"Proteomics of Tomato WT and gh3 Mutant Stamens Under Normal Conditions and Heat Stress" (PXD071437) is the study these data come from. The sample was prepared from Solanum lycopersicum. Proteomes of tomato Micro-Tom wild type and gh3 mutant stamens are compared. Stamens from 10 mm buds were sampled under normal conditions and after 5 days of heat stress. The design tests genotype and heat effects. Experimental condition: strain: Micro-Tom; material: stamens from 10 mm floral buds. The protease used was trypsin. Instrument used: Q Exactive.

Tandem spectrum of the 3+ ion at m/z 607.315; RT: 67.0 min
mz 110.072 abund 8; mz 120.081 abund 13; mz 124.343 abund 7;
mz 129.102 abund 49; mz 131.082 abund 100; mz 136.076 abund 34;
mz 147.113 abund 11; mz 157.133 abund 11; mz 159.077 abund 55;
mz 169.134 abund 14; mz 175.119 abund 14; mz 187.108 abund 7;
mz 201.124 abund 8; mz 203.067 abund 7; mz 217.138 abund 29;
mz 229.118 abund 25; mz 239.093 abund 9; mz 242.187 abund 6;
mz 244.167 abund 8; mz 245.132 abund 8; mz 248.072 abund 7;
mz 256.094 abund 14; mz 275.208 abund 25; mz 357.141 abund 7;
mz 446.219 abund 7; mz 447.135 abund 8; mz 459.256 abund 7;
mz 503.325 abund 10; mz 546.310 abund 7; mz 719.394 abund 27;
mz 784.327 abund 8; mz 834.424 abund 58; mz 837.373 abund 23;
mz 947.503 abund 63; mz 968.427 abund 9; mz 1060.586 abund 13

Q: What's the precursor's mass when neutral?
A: It is 1818.923 Da, since (m/z − 1.00728) × 3 gives that value.

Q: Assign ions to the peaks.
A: 147.113 [y(1)], 275.208 [y(2)], 503.325 [y(4)], 719.394 [y(6)], 834.424 [y(7)], 947.503 [y(8)], 1060.586 [y(9)], 159.077 [b(2)], 129.102 [y(1)-18], 131.082 [a(2)], 244.167 [a(3)], 201.124 [int LD-28], 203.067 [int DS], 229.118 [int LD], 242.187 [int IK], 447.135 [int DTDD]

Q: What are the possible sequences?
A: SALDSATNLLDTDDIKK
Estimated confidence: very strong, 99%

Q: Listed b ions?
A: b2.

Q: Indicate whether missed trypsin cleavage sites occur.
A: The enzyme failed to cut after K16, giving a count of 1.

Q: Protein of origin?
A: J domain-containing protein (LOC543872, A0A3Q7HW01), residues 133 to 149; number of other genes with the same peptide: 1.